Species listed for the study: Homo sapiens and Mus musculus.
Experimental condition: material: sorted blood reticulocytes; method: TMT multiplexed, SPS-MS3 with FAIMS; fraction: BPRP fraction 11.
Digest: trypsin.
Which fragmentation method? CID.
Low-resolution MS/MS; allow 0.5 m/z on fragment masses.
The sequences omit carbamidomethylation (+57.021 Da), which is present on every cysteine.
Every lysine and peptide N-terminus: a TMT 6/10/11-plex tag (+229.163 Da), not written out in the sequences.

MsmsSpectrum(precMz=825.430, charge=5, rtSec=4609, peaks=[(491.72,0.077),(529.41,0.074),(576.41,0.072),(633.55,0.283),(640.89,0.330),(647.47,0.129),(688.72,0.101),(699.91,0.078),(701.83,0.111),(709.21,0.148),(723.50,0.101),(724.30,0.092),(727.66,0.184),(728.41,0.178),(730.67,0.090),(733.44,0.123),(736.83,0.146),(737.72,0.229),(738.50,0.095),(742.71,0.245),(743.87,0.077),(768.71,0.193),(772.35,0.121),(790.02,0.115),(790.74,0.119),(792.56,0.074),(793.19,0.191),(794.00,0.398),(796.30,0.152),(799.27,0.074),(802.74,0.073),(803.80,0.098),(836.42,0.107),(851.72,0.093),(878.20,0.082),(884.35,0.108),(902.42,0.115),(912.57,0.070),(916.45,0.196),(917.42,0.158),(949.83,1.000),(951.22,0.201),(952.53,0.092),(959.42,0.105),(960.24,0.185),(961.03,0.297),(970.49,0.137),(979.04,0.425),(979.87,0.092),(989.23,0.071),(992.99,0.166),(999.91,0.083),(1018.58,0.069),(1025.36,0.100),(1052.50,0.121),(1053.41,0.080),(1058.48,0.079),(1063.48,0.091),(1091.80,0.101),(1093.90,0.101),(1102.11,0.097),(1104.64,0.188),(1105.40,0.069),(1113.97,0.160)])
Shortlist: not identified